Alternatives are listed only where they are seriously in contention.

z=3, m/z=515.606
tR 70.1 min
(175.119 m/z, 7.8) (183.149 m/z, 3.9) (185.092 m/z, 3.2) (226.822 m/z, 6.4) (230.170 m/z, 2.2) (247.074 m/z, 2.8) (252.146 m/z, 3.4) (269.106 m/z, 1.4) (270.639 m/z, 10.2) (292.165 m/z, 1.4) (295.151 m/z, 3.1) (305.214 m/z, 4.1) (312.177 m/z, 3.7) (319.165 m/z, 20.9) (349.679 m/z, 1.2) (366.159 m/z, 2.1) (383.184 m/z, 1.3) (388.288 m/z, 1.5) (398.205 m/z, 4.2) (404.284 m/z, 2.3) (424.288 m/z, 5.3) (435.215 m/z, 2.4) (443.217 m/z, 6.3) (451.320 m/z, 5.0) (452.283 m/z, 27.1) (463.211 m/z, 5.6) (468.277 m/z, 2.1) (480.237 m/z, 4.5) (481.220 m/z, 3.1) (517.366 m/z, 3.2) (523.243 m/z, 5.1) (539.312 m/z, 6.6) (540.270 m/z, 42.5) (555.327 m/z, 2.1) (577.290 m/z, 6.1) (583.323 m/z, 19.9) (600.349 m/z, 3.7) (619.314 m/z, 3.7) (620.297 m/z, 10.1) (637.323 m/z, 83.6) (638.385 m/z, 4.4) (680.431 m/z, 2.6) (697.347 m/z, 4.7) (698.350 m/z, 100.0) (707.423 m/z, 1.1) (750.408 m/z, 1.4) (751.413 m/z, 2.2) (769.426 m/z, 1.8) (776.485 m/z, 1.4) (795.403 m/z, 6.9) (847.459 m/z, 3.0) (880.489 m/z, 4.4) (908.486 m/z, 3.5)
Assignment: (tmtpro)-FMDPLPPMHR
Match confidence: high, 99%
Also possible: nothing close
Modified residues: a TMTpro tag on the N-terminus; Chemical formula: C64[13C]7H110N16[15N]2O16S2; Calculated monoisotopic mass: 1543.7964 Da; Share of listed intensity explained: 81%; Precursor neutral mass: 1543.796 Da
Ions assigned:
y1: 175.119
MD internal: 247.074
MH internal: 269.106
y4 2+: 270.639
y2-NH3: 295.151
cleaved tag: 305.214
y2: 312.177
y5 2+: 319.165
PMH internal: 366.159
a1: 424.288
y3: 443.217
b1: 452.283
PPMH internal: 463.211
y4-NH3: 523.243
y4: 540.270
a2: 555.327
b2: 583.323
y5-NH3: 620.297
y5: 637.323
b3: 698.350
y6: 750.408
b4: 795.403
y7: 847.459
a5: 880.489
b5: 908.486

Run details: Enzyme used for proteolysis: trypsin. Source instrument: Orbitrap Fusion Lumos.